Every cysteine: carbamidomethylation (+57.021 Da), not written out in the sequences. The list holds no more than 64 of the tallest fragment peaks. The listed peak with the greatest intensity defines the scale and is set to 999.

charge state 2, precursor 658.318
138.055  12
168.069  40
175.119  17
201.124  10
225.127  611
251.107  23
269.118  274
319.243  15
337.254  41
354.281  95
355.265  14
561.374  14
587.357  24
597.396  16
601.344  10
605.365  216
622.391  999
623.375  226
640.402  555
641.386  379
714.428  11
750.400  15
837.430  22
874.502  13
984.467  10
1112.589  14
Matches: {"AM(ox)LM(ox)SPMSFLR": 0.90}
PTMs: oxidation on M2 and oxidation on M4
Chemical formula: C56H94N14O16S3
Calculated mass: 1314.6134 Da
Intensity explained: 2%
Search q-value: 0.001
Protein's organism: Mycobacterium tuberculosis
Assigned peaks: y7 at 837.430, y1 at 175.119, y6 at 750.400, y8 at 984.467

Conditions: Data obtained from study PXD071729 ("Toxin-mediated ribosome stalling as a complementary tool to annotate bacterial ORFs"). The sample originates from Mycobacterium tuberculosis H37Rv. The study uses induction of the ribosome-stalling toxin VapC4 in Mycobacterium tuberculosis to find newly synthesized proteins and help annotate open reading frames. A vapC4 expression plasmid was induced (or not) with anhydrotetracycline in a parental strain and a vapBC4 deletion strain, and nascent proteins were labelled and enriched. Enzymatic digestion was performed using trypsin. What were the spectra measured on? Orbitrap Eclipse.